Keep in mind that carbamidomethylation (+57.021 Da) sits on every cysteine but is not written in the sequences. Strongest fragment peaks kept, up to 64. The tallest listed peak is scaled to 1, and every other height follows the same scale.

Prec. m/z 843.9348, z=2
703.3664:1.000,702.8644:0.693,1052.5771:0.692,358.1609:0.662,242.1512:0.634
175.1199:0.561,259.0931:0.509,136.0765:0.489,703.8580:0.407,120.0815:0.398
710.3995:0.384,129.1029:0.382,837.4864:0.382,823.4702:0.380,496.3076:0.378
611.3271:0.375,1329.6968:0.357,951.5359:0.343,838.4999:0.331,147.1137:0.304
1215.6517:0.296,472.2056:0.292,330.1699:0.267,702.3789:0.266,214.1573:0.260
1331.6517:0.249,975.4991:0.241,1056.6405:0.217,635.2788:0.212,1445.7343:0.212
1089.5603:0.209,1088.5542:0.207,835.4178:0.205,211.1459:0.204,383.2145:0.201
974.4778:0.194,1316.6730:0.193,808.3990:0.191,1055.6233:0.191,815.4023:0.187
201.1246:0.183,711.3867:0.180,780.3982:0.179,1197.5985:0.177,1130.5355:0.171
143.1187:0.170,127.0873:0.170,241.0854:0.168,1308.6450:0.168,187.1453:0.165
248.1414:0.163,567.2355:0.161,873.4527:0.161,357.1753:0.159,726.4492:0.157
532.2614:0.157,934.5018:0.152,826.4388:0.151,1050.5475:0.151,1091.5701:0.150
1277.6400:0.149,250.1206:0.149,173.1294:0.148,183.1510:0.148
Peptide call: [Formyl]-TEVNYTQLVDLHAR
Match probability: 90%
Theoretical neutral mass: 1685.8373 Da
Precursor error: +10.5 ppm
Intensity explained: 38%
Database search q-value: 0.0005
Protein match: Phospholipid hydroperoxide glutathione peroxidase GPX4 (GPX4, P36969)
Position in protein: 76-89
Taxon: Homo sapiens
Stretches of unproven order: T1-E2, H12-A13
Fragment ions: 1052.58 [y9] | 358.16 [b3] | 175.12 [y1] | 259.09 [b2] | 136.08 [imm Y] | 710.40 [y6] | 823.47 [y7] | 496.31 [y4] | 611.33 [y5] | 1329.70 [y11] | 951.54 [y8] | 1215.65 [y10] | 472.21 [b4] | 330.17 [a3] | 635.28 [b5] | 835.42 [p-NH3(2+)] | 383.21 [y3] | 241.09 [b2-H2O] | 934.50 [y8-NH3]

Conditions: Organism: Homo sapiens. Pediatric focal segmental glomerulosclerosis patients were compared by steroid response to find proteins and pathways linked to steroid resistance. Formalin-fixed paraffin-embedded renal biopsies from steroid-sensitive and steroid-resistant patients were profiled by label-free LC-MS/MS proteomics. Conditions of this sample: material: kidney biopsy, formalin-fixed paraffin-embedded; clinical group: focal segmental glomerulosclerosis (children). Proteins were subjected to digestion with trypsin. Spectra were acquired by HCD fragmentation; the instrument was Q Exactive HF.